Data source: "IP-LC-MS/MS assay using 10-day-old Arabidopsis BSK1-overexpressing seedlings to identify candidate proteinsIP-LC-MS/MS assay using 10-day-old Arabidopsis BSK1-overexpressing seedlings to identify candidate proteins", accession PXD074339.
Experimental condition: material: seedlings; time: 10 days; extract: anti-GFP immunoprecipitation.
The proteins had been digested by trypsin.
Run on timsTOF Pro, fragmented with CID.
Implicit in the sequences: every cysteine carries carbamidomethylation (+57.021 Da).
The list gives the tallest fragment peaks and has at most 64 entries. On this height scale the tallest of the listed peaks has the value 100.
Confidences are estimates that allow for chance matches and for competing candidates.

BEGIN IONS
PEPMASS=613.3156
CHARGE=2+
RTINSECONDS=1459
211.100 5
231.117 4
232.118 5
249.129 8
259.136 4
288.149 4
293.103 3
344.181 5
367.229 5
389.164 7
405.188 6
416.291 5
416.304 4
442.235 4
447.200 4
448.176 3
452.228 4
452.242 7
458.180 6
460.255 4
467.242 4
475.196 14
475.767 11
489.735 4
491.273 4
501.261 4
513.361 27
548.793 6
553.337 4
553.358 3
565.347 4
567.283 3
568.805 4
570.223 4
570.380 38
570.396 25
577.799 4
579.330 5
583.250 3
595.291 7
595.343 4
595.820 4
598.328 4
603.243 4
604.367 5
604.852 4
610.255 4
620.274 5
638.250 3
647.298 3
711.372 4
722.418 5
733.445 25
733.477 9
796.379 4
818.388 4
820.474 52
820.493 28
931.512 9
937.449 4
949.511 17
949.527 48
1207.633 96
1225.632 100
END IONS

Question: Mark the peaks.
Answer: 249.129 = a2 | 367.229 = y6^2+ | 416.304 = y3 | 475.196 = b4-H2O | 513.361 = y4 | 548.793 = y9^2+ | 553.337 = y5-NH3 | 570.380 = y5 | 638.250 = b5-H2O | 733.445 = y6 | 820.474 = y7 | 931.512 = y8-H2O | 949.511 = y8 | 1225.632 = precursor

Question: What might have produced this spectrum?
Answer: {"EFESYGPIKR": "very strong"}

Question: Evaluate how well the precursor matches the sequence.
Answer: Taking 613.3142 as the calculated m/z, the error equals +2.2 ppm.

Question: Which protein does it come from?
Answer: U1 small nuclear ribonucleoprotein 70 kDa (RNU1, Q42404), residues 157 to 166; it is shared, with other genes numbering 2.